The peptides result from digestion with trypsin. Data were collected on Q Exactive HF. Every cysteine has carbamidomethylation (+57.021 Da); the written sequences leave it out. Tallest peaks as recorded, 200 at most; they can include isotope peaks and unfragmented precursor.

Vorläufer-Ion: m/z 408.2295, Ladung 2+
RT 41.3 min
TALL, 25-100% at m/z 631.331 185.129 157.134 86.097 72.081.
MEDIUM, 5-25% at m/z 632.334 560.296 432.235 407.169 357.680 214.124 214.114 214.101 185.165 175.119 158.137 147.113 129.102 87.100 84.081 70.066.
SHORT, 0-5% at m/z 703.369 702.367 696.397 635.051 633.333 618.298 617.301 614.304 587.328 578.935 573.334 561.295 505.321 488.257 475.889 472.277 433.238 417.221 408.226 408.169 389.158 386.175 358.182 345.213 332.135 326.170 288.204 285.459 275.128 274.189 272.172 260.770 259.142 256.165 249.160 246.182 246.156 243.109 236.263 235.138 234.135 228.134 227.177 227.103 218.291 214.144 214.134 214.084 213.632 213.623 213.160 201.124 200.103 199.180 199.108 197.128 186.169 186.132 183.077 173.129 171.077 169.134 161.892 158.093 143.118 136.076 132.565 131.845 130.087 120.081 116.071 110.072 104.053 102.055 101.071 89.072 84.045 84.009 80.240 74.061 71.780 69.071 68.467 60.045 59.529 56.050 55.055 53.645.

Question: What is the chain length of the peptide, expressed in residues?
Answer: 7 residues in total.

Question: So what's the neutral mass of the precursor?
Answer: Applying (m/z − 1.00728) × 2 yields 814.444 Da.

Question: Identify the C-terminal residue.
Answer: R, that is, arginine.

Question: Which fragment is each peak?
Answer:
175.119  y1
246.156  y2
432.235  y3
560.296  y4
631.331  y5
185.129  b2
256.165  b3
158.093  y1-NH3
614.304  y5-NH3
157.134  a2
200.103  internal AQ
84.045  imm Q-NH3
86.097  imm L/I
101.071  imm Q
87.100  imm L/I iso1
158.137  a2 iso1
186.132  b2 iso1
433.238  y3 iso1
561.295  y4 iso1
632.334  y5 iso1
633.333  y5 iso2

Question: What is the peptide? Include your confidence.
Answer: AIAQWAR (prob. 98%)

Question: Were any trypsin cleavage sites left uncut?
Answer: It has none.

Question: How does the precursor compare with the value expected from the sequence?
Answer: Since the calculated m/z is 408.2298, the error works out to -0.6 ppm.